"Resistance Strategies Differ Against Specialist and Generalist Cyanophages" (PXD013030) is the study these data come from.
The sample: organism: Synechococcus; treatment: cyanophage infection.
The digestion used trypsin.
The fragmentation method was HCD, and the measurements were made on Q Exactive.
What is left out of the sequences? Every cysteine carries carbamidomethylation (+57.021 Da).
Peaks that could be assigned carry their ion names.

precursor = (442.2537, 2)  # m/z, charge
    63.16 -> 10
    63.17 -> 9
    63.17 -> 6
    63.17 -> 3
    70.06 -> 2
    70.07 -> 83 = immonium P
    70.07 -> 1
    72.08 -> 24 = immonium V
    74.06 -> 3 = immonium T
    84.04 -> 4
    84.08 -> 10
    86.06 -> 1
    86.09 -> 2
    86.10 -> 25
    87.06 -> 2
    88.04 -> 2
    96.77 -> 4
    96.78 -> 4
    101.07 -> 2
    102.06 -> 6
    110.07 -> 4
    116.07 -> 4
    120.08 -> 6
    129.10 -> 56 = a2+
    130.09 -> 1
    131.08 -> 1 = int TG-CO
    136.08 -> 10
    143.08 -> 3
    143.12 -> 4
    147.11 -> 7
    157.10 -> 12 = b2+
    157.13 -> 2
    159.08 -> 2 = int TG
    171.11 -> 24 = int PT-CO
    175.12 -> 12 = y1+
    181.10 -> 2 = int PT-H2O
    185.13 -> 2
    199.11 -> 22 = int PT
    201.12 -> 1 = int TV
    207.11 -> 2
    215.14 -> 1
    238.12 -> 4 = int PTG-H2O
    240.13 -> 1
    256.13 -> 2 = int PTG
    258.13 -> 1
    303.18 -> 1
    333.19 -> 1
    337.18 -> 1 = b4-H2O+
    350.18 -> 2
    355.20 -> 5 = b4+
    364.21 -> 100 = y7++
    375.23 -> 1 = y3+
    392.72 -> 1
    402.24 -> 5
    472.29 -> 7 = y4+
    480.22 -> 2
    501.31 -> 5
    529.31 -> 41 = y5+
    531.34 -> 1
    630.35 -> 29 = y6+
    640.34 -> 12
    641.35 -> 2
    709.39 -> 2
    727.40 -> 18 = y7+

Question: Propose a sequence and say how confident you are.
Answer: GVPTGPTVR
Confidence: 0.99
Close rivals: none